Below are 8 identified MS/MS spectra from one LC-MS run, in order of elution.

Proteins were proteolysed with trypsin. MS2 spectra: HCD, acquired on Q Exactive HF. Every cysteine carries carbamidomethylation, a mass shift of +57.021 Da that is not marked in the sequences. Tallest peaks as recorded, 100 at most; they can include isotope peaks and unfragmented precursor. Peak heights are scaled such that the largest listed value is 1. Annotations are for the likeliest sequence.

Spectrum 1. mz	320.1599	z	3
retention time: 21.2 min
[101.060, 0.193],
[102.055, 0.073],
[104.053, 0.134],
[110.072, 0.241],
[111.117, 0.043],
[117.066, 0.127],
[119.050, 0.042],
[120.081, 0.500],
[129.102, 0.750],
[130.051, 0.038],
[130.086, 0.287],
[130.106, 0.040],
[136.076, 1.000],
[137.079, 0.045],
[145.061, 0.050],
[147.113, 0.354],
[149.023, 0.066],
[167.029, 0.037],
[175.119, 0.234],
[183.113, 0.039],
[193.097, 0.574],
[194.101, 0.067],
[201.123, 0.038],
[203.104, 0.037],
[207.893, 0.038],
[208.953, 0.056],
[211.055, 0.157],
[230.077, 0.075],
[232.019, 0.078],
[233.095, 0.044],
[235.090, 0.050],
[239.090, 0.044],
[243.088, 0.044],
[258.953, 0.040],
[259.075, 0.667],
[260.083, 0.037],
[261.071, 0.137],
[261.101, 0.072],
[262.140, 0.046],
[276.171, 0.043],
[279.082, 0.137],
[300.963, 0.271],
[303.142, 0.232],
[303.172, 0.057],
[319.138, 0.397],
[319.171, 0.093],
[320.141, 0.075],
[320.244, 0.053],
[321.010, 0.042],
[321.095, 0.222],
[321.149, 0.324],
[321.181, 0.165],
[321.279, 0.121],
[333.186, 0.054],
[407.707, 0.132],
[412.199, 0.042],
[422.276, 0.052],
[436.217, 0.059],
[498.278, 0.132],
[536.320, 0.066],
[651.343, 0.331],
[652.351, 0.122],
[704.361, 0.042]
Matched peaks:
- 117.066: a2
- 120.081: imm F
- 129.102: y1-H2O
- 130.086: y1-NH3
- 130.106: y1-H2O M+1
- 136.076: imm Y
- 137.079: imm Y M+1
- 145.061: b2
- 147.113: y1
- 407.707: y6++
- 422.276: y3
- 436.217: y7++
- 536.320: y4
- 651.343: y5
- 652.351: y5 M+1
Match: SGYDNFKK [99%]
Calculated mass: 957.4556 Da

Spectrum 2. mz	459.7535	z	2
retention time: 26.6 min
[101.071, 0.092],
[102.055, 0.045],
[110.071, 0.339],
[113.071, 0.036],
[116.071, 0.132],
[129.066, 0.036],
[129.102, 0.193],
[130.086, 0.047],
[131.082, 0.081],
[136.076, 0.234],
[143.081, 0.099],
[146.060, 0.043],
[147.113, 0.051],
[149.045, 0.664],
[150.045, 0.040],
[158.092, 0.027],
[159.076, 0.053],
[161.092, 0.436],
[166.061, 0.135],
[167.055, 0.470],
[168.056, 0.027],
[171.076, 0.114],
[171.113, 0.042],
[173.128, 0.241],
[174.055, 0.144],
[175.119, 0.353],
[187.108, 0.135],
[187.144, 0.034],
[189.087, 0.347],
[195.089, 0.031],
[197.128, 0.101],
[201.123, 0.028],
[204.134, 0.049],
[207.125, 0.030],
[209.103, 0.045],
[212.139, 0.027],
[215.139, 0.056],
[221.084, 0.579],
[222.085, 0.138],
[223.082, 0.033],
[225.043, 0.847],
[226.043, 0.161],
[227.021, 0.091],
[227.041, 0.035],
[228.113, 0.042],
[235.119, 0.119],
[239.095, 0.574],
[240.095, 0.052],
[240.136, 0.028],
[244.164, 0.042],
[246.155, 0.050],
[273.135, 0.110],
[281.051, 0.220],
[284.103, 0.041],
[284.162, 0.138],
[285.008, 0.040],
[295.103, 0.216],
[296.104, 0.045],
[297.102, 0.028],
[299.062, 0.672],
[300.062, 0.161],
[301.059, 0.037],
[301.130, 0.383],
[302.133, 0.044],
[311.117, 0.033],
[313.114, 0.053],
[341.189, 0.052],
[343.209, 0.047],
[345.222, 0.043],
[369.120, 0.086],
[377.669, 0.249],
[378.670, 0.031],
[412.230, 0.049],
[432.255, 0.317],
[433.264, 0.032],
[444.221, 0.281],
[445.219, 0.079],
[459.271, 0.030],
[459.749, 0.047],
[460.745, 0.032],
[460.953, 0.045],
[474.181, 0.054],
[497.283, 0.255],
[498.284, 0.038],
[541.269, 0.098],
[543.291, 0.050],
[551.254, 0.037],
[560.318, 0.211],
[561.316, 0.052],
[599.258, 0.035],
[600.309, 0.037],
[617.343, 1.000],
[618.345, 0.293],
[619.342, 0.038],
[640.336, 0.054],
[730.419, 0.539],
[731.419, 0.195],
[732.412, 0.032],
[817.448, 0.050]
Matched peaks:
- 101.071: imm Q
- 158.092: y1-NH3
- 161.092: a2
- 171.076: b2-H2O
- 175.119: y1
- 189.087: b2
- 246.155: y2
- 284.162: b3-H2O
- 345.222: y3
- 432.255: y4
- 543.291: y5-NH3
- 560.318: y5
- 600.309: y6-NH3
- 617.343: y6
- 618.345: y6 M+1
- 730.419: y7
- 731.419: y7 M+1
- 817.448: y8
Match: TSLGQSVAR [99%]
Calculated mass: 917.4930 Da

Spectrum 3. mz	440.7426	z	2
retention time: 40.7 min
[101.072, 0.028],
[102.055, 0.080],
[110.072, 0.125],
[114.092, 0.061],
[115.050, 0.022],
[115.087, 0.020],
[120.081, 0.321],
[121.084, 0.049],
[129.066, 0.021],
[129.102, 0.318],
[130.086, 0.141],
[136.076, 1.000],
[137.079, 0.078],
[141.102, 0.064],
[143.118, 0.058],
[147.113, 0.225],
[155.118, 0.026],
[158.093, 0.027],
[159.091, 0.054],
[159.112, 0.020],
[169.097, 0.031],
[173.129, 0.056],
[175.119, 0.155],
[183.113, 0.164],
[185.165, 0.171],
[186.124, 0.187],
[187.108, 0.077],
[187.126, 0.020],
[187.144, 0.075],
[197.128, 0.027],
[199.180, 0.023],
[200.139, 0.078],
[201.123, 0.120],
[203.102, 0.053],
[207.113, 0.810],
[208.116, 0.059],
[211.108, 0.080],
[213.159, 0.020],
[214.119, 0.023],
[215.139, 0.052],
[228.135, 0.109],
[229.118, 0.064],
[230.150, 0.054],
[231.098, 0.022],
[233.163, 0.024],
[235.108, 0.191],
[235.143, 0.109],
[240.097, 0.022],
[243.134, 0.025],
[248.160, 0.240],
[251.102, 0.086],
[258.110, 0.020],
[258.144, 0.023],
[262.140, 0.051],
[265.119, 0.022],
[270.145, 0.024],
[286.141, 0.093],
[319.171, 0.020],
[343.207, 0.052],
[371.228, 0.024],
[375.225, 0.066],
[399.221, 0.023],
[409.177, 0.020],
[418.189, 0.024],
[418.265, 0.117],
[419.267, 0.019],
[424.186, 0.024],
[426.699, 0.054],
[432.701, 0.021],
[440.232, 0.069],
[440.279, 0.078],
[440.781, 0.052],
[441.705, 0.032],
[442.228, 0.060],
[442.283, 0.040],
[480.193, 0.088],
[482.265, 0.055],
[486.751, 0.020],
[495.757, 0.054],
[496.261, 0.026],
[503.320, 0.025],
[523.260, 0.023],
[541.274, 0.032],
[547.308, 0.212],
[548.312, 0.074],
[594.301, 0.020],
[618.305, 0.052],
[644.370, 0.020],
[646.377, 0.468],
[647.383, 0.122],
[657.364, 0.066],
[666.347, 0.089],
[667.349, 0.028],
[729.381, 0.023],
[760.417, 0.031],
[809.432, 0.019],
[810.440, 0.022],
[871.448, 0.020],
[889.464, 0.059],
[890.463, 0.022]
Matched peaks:
- 102.055: imm E
- 129.102: y1-H2O
- 130.086: y1-NH3
- 136.076: imm Y
- 137.079: imm Y M+1
- 147.113: y1
- 187.144: int(IT-CO)
- 197.128: int(IT-H2O)
- 201.123: y4-NH3++
- 207.113: a2
- 208.116: a2 M+1
- 211.108: int(VE-H2O)
- 215.139: int(IT)
- 229.118: int(VE)
- 230.150: y2-H2O
- 235.108: b2
- 248.160: y2
- 286.141: int(VEG)
- 399.221: int(VEGI)
- 418.265: y4
- 419.267: y4 M+1
- 547.308: y5
- 548.312: y5 M+1
- 646.377: y6
- 647.383: y6 M+1
Match: AYVEGITK [99%]
Calculated mass: 879.4702 Da
Likely interfering peptide: LNVTEQEKIDK (3+, m/z 439.57): b2 228.135, y2 262.140, y3 375.225, y4 503.320, y6 760.417, y7 889.464

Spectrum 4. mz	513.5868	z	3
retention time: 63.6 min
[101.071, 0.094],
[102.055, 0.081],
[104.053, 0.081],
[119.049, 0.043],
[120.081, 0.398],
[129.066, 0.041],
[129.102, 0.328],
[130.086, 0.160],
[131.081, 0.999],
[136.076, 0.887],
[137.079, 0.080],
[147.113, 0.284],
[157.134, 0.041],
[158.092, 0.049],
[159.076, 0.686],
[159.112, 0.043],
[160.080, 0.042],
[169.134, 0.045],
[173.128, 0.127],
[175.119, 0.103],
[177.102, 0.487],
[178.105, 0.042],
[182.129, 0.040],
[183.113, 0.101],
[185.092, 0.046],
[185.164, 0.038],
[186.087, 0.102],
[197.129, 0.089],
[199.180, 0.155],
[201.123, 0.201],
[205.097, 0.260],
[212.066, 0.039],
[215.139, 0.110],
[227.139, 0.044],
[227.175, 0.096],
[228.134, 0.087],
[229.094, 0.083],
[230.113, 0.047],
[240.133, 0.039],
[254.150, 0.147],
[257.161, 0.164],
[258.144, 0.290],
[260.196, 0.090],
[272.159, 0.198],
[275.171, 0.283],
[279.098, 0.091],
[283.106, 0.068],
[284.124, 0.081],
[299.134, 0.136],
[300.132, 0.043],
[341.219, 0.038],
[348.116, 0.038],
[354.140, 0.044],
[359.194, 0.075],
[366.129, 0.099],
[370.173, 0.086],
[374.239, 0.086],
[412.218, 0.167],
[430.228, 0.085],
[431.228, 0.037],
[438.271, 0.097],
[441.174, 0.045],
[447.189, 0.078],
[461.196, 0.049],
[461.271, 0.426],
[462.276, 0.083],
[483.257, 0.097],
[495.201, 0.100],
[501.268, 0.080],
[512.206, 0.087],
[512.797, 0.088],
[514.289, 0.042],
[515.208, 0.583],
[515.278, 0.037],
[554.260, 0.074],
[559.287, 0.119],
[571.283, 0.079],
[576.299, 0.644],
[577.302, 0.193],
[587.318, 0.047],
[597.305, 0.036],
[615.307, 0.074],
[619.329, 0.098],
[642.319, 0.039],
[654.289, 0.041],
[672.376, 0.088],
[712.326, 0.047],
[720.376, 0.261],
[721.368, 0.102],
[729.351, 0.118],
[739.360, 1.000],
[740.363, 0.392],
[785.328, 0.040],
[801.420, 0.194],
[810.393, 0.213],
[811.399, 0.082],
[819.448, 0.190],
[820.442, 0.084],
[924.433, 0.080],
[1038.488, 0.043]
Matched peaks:
- 101.071: imm Q
- 129.102: y1-H2O
- 130.086: y1-NH3
- 131.081: a2
- 136.076: imm Y
- 137.079: imm Y M+1
- 147.113: y1
- 158.092: int(AN-CO)
- 159.076: b2
- 160.080: b2 M+1
- 173.128: int(LS-CO)
- 183.113: int(LS-H2O)
- 186.087: int(AN)
- 201.123: int(LS)
- 228.134: int(VQ)
- 229.094: int(NN)
- 230.113: int(SAA)
- 254.150: b3-H2O
- 257.161: y2-H2O
- 258.144: y2-NH3
- 272.159: b3
- 275.171: y2
- 279.098: int(YD)
- 300.132: int(ANN)
- 348.116: int(YDS-H2O)
- 359.194: b4
- 366.129: int(YDS)
- 374.239: y3
- 412.218: b5-H2O
- 430.228: b5
- 431.228: b5 M+1
- 461.271: y4
- 462.276: y4 M+1
- 483.257: b6-H2O
- 501.268: b6
- 576.299: y5
- 577.302: y5 M+1
- 587.318: a7
- 597.305: b7-H2O
- 615.307: b7
- 712.326: b8-NH3
- 729.351: b8
- 739.360: y6
- 740.363: y6 M+1
- 810.393: y7
- 811.399: y7 M+1
- 924.433: y8
- 1038.488: y9
Match: SALSAANNAYDSVQK [99%]
Calculated mass: 1537.7372 Da

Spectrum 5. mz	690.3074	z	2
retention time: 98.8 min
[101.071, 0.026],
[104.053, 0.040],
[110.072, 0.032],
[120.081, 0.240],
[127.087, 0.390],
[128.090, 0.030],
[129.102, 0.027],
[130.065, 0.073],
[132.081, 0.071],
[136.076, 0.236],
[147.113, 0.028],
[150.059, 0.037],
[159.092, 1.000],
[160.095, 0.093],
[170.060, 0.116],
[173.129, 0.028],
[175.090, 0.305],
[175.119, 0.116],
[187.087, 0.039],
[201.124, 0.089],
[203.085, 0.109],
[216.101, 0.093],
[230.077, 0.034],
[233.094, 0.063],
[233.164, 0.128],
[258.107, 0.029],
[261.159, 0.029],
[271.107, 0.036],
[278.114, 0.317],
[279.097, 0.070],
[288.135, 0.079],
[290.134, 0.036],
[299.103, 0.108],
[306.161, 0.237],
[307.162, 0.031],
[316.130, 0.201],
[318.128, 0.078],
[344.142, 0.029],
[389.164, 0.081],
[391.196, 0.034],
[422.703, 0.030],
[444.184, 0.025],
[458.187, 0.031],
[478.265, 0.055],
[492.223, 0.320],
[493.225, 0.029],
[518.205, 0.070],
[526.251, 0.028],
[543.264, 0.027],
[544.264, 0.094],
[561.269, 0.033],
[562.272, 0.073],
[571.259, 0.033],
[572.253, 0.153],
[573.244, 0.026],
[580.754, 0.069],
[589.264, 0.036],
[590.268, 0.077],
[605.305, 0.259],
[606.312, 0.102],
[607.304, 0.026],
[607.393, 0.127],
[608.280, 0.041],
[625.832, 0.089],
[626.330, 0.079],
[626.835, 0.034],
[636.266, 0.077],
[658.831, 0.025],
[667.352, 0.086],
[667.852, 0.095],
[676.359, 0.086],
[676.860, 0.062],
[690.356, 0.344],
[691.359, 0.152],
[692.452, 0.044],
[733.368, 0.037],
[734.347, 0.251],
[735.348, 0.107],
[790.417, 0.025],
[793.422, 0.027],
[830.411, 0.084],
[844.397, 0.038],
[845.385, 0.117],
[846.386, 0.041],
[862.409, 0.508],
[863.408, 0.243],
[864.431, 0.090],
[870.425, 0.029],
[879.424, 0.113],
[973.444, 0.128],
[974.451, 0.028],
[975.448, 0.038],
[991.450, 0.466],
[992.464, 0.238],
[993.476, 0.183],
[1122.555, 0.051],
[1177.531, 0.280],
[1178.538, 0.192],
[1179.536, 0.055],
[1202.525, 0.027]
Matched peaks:
- 101.071: imm Q
- 104.053: imm M
- 159.092: imm W
- 160.095: imm W M+1
- 175.090: a2
- 175.119: y1
- 203.085: b2
- 258.107: int(EQ)
- 288.135: int(WE-CO)
- 290.134: int(MW-CO)
- 306.161: y2
- 307.162: y2 M+1
- 316.130: int(WE)
- 318.128: int(MW)
- 389.164: b3
- 422.703: y7-H2O++
- 492.223: y4
- 493.225: y4 M+1
- 518.205: b4
- 580.754: y9-NH3++
- 589.264: y9++
- 605.305: y5
- 606.312: y5 M+1
- 734.347: y6
- 735.348: y6 M+1
- 844.397: y7-H2O
- 845.385: y7-NH3
- 846.386: y7-NH3 M+1
- 862.409: y7
- 863.408: y7 M+1
- 973.444: y8-H2O
- 974.451: y8-H2O M+1
- 991.450: y8
- 1177.531: y9
- 1178.538: y9 M+1
- 1179.536: y9 M+2
Match: AMWEQELGEMR [99%]
Calculated mass: 1378.6010 Da

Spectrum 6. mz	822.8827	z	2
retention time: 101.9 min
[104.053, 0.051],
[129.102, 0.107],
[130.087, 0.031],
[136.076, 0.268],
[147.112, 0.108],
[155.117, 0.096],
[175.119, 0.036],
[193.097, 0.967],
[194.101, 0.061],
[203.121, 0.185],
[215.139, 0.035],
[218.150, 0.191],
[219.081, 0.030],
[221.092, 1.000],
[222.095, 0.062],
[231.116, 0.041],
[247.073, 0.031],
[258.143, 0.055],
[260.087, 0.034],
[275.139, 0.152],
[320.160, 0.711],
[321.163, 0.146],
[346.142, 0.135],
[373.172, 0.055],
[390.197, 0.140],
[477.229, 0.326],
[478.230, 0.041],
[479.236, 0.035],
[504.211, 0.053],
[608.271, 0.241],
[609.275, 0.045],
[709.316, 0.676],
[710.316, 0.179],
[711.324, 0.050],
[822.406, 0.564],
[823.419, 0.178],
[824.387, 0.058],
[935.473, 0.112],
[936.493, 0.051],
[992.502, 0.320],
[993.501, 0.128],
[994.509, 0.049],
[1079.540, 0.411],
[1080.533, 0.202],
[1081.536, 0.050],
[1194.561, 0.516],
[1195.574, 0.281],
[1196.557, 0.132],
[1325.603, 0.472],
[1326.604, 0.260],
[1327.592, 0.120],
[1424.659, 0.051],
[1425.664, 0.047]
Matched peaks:
- 104.053: imm M
- 129.102: y1-H2O
- 130.087: y1-NH3
- 136.076: imm Y
- 147.112: y1
- 193.097: a2
- 194.101: a2 M+1
- 203.121: int(VM-CO)
- 215.139: int(IT)
- 218.150: y2
- 219.081: int(MS)
- 221.092: b2
- 222.095: b2 M+1
- 231.116: int(VM)
- 247.073: int(MD)
- 258.143: int(SGL)
- 260.087: int(DSG)
- 320.160: b3
- 321.163: b3 M+1
- 346.142: int(VMD)
- 373.172: y4-NH3
- 390.197: y4
- 477.229: y5
- 478.230: y5 M+1
- 608.271: y6
- 609.275: y6 M+1
- 709.316: y7
- 710.316: y7 M+1
- 711.324: y7 M+2
- 935.473: y9
- 992.502: y10
- 993.501: y10 M+1
- 994.509: y10 M+2
- 1079.540: y11
- 1080.533: y11 M+1
- 1081.536: y11 M+2
- 1194.561: y12
- 1195.574: y12 M+1
- 1325.603: y13
- 1326.604: y13 M+1
- 1424.659: y14
- 1425.664: y14 M+1
Match: GYVMDSGLITMSGDAK [99%]
Calculated mass: 1643.7535 Da

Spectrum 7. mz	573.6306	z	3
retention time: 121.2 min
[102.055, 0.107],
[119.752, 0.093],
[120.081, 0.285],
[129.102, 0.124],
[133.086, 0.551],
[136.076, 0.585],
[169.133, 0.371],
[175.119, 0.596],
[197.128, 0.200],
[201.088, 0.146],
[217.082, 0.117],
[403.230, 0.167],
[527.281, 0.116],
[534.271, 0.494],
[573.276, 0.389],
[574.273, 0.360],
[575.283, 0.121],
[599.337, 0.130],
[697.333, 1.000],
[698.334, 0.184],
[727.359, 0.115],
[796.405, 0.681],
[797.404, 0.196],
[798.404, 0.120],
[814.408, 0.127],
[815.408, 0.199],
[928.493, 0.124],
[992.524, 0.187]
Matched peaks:
- 102.055: imm E
- 136.076: imm Y
- 169.133: int(PV-CO)
- 175.119: y1
- 197.128: int(PV)
- 201.088: int(EA)
- 403.230: y3
- 527.281: b5
- 534.271: y4
- 697.333: y5
- 698.334: y5 M+1
- 727.359: b7
- 796.405: y6
- 797.404: y6 M+1
- 798.404: y6 M+2
- 992.524: y8
Match: INEAVAEPVVYMIDR [99%]
Calculated mass: 1717.8709 Da

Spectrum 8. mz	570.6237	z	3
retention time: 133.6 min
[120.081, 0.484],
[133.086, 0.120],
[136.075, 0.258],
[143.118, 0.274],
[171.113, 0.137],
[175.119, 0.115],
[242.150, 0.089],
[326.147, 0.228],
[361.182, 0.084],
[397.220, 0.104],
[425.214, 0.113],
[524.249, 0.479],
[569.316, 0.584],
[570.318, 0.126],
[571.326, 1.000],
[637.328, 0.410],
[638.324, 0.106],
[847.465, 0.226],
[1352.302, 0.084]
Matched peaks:
- 120.081: imm F
- 136.075: imm Y
- 143.118: a2
- 171.113: b2
- 175.119: y1
- 242.150: b3
- 361.182: y3
- 524.249: y4
- 637.328: y5
- 847.465: y7
Match: AVAFVMDEPLLYGER [99%]
Calculated mass: 1708.8494 Da